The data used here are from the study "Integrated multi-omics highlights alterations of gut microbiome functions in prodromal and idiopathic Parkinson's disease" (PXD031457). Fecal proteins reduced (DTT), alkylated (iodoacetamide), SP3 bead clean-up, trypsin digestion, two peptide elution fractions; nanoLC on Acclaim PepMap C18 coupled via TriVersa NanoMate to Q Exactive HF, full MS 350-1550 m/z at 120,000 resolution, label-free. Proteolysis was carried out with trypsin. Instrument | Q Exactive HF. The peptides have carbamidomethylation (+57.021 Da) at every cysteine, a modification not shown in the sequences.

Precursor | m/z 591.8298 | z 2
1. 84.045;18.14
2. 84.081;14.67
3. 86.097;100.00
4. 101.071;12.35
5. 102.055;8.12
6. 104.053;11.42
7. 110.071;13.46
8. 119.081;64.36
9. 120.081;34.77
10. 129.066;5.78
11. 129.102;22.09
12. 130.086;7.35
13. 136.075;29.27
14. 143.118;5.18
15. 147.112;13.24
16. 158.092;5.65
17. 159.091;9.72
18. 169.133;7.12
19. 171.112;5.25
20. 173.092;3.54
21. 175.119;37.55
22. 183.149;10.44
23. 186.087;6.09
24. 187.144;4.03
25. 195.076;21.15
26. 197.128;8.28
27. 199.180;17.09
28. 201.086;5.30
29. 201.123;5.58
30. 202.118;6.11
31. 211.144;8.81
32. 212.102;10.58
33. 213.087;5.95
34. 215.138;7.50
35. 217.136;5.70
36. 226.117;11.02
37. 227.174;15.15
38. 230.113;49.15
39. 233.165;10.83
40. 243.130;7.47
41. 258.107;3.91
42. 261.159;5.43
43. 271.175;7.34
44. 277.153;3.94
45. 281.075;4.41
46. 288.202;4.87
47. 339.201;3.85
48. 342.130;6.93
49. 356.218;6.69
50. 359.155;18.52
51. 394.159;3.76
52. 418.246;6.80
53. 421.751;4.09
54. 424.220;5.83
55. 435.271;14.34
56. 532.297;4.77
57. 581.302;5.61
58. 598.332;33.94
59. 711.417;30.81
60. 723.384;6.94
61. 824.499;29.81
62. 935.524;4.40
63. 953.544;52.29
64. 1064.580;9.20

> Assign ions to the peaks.
175.119 [y1 +R], 288.202 [y2 +L], 435.271 [y3 +F], 598.332 [y4 +Y], 711.417 [y5 +L], 824.499 [y6 +I], 953.544 [y7 +E], 230.113 [b2 +TQ], 359.155 [b3 +E], 158.092 [y1-NH3], 271.175 [y2-NH3], 418.246 [y3-NH3], 581.302 [y4-NH3], 935.524 [y7-H2O], 1064.580 [y8-NH3], 532.297 [y8-H2O²⁺], 212.102 [b2-H2O], 213.087 [b2-NH3], 342.130 [b3-NH3], 202.118 [a2], 199.180 [int. IL-CO], 227.174 [int. IL], 233.165 [int. FL-CO], 258.107 [int. QE], 261.159 [int. FL], 277.153 [int. LY], 356.218 [int. EIL], 424.220 [int. LYF], 84.045 [imm. E-H2O], 86.097 [imm. L/I], 101.071 [imm. Q], 102.055 [imm. E], 120.081 [imm. F], 136.075 [imm. Y]

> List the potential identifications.
TQEILYFLR (prob. 99%)

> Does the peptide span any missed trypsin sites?
No site was missed.

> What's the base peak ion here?
m/z: 86.097 | Ion: imm. L/I | Description: the immonium ion of leucine or isoleucine

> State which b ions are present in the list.
b2 and b3.

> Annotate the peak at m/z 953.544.
Assignment for m/z 953.544: y7, i.e. the last 7 residues (EILYFLR), charge 1+.